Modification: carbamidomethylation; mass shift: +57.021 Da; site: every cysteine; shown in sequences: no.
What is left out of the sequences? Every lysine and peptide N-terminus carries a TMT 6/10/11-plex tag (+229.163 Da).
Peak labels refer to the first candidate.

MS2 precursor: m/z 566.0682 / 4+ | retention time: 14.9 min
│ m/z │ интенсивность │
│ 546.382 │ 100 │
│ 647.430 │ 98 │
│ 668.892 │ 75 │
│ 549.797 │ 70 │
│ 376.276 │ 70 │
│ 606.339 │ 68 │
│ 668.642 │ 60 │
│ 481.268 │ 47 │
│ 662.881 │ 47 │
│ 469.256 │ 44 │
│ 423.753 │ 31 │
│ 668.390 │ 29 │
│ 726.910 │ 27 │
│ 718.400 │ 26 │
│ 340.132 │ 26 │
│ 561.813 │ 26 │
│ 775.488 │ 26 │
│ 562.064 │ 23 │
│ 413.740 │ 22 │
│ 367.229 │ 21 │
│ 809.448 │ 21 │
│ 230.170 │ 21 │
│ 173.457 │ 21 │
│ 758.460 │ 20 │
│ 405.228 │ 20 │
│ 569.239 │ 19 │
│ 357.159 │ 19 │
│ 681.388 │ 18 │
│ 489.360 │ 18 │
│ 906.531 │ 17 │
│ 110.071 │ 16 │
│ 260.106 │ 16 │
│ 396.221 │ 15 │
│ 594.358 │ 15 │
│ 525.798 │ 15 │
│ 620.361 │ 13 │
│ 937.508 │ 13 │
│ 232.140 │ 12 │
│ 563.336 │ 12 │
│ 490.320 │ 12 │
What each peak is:
mz,ion
232.140,y2
423.753,y5²⁺
481.268,y6²⁺
549.797,y7²⁺
606.339,y8²⁺
662.881,y9²⁺
726.910,y10²⁺
367.229,b1
594.358,b4
681.388,b5
809.448,b6
405.228,b6²⁺
937.508,b7
469.256,b7²⁺
525.798,b8²⁺
718.400,y10-NH3²⁺
396.221,b6-H2O²⁺
561.813,parent-NH3⁴⁺
110.071,imm. H
230.170,cleaved tag
562.064,parent-NH3⁴⁺+i
Call: HLGGSQQLLHN[+0.9840]KQEGR (very likely)
Modified residues: deamidation on N11
Elemental formula: C91[13C]8H163N29[15N]2O29
Precursor error: -0.2 ppm
Explained intensity: 47%
From protein: Semenogelin-1 (SEMG1, P04279)
Residues: 99-114
Neutral mass: 2260.244 Da

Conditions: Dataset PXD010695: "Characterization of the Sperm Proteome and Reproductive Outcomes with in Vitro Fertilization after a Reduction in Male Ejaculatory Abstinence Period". The analysed material came from Homo sapiens. The sample: material: sperm from semen; clinical group: normal. Cleavage enzyme: trypsin. Fragmentation was carried out by HCD, with Orbitrap Fusion as the instrument.